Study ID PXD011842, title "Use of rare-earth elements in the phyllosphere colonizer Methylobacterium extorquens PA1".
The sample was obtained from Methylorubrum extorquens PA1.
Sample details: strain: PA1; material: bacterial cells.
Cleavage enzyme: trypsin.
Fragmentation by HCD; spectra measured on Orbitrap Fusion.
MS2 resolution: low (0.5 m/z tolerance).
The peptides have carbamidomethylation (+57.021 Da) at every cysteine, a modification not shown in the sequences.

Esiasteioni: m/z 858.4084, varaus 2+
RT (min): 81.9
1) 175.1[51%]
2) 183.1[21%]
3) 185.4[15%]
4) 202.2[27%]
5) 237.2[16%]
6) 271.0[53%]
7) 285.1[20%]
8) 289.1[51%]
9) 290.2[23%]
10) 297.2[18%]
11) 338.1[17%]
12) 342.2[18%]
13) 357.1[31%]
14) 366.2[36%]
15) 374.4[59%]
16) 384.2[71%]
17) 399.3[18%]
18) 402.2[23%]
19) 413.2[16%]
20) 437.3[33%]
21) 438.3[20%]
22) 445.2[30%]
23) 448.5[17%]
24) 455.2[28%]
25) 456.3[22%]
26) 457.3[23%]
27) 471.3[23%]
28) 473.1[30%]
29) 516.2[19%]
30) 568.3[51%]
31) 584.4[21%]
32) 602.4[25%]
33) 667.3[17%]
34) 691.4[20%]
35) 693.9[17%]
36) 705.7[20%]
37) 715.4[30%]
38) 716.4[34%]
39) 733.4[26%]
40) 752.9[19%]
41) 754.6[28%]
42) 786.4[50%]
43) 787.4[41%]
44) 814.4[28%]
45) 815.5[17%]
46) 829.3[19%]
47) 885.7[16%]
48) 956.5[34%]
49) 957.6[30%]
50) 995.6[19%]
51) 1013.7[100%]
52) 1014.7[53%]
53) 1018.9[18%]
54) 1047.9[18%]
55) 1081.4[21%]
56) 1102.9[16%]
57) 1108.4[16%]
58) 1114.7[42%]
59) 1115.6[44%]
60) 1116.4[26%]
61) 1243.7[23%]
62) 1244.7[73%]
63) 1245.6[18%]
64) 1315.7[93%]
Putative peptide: SGGSLAETGAVAFMFDR
Est. probability: 99%
Modifications: none
Theoretical neutral mass: 1714.7985 Da
Backbone bonds with an ion: 13 of 16
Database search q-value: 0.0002
Protein's organism: Methylorubrum extorquens
Observed mass: 1714.802 Da
Order not shown by the fragments: S1-G3, A10-V11
Fragment assignments:
  175.1 y1
  202.2 b3
  289.1 b4
  290.2 y2
  384.2 b5-H2O
  402.2 b5
  437.3 y3
  455.2 b6-H2O
  568.3 y4
  584.4 b7-H2O
  602.4 b7
  715.4 y5
  786.4 y6
  956.5 y8
  1013.7 y9
  1014.7 y9 isotope
  1114.7 y10
  1243.7 y11